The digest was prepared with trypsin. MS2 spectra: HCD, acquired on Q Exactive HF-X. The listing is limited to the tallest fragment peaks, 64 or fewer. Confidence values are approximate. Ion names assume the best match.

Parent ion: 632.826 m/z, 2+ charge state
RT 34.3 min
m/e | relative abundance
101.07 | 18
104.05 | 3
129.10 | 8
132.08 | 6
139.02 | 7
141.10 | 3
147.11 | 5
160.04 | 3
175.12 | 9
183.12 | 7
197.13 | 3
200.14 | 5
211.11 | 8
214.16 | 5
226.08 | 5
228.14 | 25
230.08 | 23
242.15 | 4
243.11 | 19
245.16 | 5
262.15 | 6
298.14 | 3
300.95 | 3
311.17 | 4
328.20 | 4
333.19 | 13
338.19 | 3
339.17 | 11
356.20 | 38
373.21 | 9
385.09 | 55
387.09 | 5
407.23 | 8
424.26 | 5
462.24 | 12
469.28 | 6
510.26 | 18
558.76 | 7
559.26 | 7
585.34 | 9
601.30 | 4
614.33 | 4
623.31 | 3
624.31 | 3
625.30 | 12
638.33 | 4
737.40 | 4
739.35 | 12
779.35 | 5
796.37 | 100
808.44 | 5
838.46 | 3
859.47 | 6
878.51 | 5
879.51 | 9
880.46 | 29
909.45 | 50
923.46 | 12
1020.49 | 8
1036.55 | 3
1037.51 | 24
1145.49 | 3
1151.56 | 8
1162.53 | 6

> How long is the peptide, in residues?
Residue count: 11.

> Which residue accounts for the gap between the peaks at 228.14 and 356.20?
Peak-to-peak difference 128.06; matches glutamine (Q), residue mass 128.06.

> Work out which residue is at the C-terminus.
R, arginine.

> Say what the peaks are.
[(175.12, "y1"), (262.15, "y2"), (333.19, "y3"), (462.24, "y4"), (625.30, "y5"), (739.35, "y6"), (796.37, "y7"), (909.45, "y8"), (1037.51, "y9"), (1151.56, "y10"), (228.14, "b2"), (356.20, "b3"), (469.28, "b4"), (779.35, "y7-NH3"), (1020.49, "y9-NH3"), (510.26, "y9-H2O^2"), (211.11, "b2-NH3"), (338.19, "b3-H2O"), (339.17, "b3-NH3"), (200.14, "a2"), (624.31, "precursor-NH3^2"), (214.16, "internal-QL-CO"), (242.15, "internal-QL"), (243.11, "internal-NQ"), (101.07, "immonium Q")]

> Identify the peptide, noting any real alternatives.
INQLGNYEASR
Posterior probability: 0.99
Likely interfering peptide: DNIDAVM(ox)TAATK, charge 2, m/z 633.31; its peaks: y1 147.11, b2 230.08, y6 638.33, y8 808.44, y9 923.46, y10 1036.55